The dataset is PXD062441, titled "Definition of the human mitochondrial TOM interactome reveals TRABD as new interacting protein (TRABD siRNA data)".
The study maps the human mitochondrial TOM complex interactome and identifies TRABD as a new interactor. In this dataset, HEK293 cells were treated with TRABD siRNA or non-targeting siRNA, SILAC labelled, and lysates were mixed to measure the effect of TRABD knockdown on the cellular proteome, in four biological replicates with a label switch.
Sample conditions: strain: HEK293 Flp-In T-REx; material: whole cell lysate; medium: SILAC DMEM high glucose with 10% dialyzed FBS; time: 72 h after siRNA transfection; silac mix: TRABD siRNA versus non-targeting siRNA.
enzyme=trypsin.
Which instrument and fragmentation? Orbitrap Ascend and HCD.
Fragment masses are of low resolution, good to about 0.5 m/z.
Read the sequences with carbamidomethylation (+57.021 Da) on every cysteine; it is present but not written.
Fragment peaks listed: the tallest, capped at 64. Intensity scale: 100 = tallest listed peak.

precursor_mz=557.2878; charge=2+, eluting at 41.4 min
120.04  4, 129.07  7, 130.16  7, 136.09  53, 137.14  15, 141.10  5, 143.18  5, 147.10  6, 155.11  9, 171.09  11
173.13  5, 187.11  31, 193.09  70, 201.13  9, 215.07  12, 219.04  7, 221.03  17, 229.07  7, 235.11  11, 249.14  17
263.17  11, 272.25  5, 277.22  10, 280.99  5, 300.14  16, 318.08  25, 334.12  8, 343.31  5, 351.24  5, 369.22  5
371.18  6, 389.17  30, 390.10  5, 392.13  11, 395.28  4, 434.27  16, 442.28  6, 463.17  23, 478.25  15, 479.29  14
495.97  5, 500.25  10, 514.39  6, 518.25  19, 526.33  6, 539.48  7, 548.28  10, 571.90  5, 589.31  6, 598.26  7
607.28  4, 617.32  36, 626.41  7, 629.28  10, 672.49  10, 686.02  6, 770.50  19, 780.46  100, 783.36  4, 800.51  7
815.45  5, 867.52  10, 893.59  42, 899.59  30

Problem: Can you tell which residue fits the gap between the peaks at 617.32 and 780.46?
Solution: The interval measures 163.14 and matches tyrosine (Y), residue mass 163.06.

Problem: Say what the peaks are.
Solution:
- 155.11: y1+ +K(+8.01)
- 318.08: y2+ +Y
- 389.17: y3+ +A
- 518.25: y4+ +E
- 617.32: y5+ +V
- 780.46: y6+ +Y
- 893.59: y7+ +I
- 221.03: b2+ +GY
- 334.12: b3+ +I
- 300.14: y2-H2O+
- 371.18: y3-H2O+
- 500.25: y4-H2O+
- 193.09: a2+
- 548.28: parent-H2O++
- 136.09: Imm-Y
- 390.10: y3+ 13C

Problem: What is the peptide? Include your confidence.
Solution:
- GYIYVEAYK(+8.01), very strong, 99%

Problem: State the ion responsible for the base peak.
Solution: Peak m/z 780.46 -> y6+: the last 6 residues (YVEAYK), charge 1+.

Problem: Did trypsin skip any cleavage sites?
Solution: None present.